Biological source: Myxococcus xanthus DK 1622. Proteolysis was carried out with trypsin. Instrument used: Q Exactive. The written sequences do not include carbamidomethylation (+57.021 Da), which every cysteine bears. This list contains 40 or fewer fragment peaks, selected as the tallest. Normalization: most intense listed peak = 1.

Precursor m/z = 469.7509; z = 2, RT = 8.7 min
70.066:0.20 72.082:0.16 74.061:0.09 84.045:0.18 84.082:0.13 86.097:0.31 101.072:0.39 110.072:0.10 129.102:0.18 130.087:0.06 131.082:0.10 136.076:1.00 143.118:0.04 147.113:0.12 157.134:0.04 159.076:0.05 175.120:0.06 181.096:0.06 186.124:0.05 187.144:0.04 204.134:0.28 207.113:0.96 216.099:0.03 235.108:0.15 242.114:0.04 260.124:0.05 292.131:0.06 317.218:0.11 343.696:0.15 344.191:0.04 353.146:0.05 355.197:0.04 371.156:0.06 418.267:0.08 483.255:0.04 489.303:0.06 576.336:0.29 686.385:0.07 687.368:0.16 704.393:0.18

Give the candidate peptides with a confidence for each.
1) AYQSATIGK	near certain, 99%

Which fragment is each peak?
mz,ion
74.061,imm. T
84.045,imm. Q-NH3
84.082,imm. K-NH3
86.097,imm. L/I
101.072,imm. Q
129.102,y1-H2O
130.087,y1-NH3
131.082,SA-CO internal
136.076,imm. Y
147.113,y1
159.076,SA internal
186.124,y2-H2O
204.134,y2
207.113,a2
216.099,QS internal
235.108,b2
242.114,SAT-H2O internal
260.124,SAT internal
292.131,YQ internal
317.218,y3
343.696,y7-H2O++
344.191,y7-NH3++
418.267,y4
489.303,y5
576.336,y6
686.385,y7-H2O
687.368,y7-NH3
704.393,y7

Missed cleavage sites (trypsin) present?
Missed cleavages: none.

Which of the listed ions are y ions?
y1, y2, y3, y4, y5, y6 and y7.